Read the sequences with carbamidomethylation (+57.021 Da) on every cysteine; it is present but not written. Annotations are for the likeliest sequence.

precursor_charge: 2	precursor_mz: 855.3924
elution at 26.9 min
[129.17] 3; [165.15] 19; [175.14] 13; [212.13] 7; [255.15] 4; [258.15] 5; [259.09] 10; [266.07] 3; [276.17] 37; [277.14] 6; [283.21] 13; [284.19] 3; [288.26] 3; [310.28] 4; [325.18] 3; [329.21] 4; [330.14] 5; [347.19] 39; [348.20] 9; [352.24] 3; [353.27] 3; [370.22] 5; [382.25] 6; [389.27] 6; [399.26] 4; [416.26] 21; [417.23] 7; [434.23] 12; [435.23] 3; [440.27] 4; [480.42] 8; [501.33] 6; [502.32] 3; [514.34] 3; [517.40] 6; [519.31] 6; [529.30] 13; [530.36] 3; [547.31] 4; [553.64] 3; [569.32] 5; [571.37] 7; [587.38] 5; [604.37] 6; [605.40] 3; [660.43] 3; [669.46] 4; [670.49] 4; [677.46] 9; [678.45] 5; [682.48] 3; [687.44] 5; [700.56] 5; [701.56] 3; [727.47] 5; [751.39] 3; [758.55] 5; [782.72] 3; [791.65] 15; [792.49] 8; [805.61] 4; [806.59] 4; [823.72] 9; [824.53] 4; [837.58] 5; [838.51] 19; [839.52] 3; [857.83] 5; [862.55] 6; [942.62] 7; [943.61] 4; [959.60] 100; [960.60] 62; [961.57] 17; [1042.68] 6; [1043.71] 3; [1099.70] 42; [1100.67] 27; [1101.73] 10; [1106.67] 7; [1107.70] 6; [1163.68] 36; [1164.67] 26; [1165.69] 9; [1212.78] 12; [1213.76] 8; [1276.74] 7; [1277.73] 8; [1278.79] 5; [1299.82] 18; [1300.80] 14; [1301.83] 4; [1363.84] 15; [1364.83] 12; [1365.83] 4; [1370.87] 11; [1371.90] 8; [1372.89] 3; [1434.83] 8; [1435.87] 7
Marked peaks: {"175.14": "y1 +R", "288.26": "y2 +I", "389.27": "y3 +T", "517.40": "y4 +Q", "677.46": "y5 +C", "862.55": "y7 +GQ", "959.60": "y8 +P", "480.42": "y8++", "1106.67": "y9 +M[Oxidation]", "1163.68": "y10 +G", "1276.74": "y11 +I", "1363.84": "y12 +S", "682.48": "y12++", "1434.83": "y13 +A", "276.17": "b2 +M[Oxidation]Q", "347.19": "b3 +A", "434.23": "b4 +S", "547.31": "b5 +I", "604.37": "b6 +G", "751.39": "b7 +M[Oxidation]", "660.43": "y5-NH3", "258.15": "b2-H2O", "259.09": "b2-NH3", "329.21": "b3-H2O", "330.14": "b3-NH3", "416.26": "b4-H2O", "529.30": "b5-H2O", "587.38": "b6-NH3", "519.31": "a5", "435.23": "b4 isotope", "605.40": "b6 isotope", "678.45": "y5 isotope", "960.60": "y8 isotope", "1107.70": "y9 isotope", "1164.67": "y10 isotope", "1364.83": "y12 isotope", "1435.87": "y13 isotope"}
First choice: M[Oxidation]QASIGM[Oxidation]PGQCQTIR
Match probability: 0.99
Modified residues: oxidation on M1 and oxidation on M7
Calculated monoisotopic mass: 1708.7695 Da
Matched intensity: 53%
Bond coverage: 12 of 14
Neutral mass: 1708.770 Da
Order not shown by the fragments: M1-Q2, G9-Q10

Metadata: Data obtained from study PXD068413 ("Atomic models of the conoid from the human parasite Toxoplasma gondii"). The origin of the sample is Toxoplasma gondii. Enzymatic digestion was performed using trypsin. The mass spectrometer used for acquisition was Orbitrap Eclipse. Low-resolution MS/MS; allow 0.5 m/z on fragment masses.